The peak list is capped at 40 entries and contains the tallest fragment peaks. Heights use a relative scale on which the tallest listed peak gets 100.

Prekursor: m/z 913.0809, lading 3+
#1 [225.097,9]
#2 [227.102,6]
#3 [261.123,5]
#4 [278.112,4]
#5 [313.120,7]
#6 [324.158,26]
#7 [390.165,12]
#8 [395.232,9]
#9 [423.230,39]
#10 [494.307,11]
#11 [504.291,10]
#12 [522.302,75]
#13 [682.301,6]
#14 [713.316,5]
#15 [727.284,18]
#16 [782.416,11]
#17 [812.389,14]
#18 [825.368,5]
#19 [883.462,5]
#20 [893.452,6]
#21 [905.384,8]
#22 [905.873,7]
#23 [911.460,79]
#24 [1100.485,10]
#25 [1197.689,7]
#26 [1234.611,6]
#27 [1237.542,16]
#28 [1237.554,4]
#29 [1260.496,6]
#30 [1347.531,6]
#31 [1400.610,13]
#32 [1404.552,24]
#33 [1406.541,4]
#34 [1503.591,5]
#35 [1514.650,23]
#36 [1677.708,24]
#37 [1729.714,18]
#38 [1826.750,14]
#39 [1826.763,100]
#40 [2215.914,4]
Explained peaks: 313.12: y2 +YM, 727.28: y5 +HYN, 1260.50: y10, 1347.53: y11 +S, 1404.55: y12 +G, 1729.71: y15 +PEV, 1826.76: y16 +P, 2215.91: y19 +PYE, 225.10: b2 +HS, 423.23: b4 +VV, 522.30: b5 +V, 782.42: b7 +PY, 911.46: b8 +E, 1234.61: b11 +PPE, 504.29: b5-H2O, 893.45: b8-H2O, 494.31: a5, 883.46: a8, 227.10: int EP, 261.12: int PY, 278.11: int YN, 390.17: int PYE, 713.32: int PYEPPE
Best hit: HSVVVPYEPPEVGSDCTTIHYNYM (confident, 99%)
PTMs: none | Chemical formula: C122H177N29O39S2 | Monoisotopic mass: 2736.2200 Da | Precursor mass error: +0.3 ppm | Matched intensity: 71% | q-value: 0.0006 | Protein: Cellular tumor antigen p53 (TP53, P04637) | Neutral mass: 2736.221 Da

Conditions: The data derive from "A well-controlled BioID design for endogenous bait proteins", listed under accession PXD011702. Origin (species): Homo sapiens. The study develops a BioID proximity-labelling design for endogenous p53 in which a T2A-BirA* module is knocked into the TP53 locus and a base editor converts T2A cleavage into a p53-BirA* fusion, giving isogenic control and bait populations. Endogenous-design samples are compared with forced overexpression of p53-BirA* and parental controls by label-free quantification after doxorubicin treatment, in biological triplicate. Experimental condition: strain: HCT116; material: cells; treatment: doxorubicin and biotin; dose: doxorubicin 1 µM; biotin 50 µM; time: 24 h; medium: McCoy's 5A with dialyzed FBS; extract: streptavidin enrichment of biotinylated proteins. Digestion protease: trypsin. Instrument | Q Exactive. Fragments with a clear isotope pattern were recalculated as singly charged ions.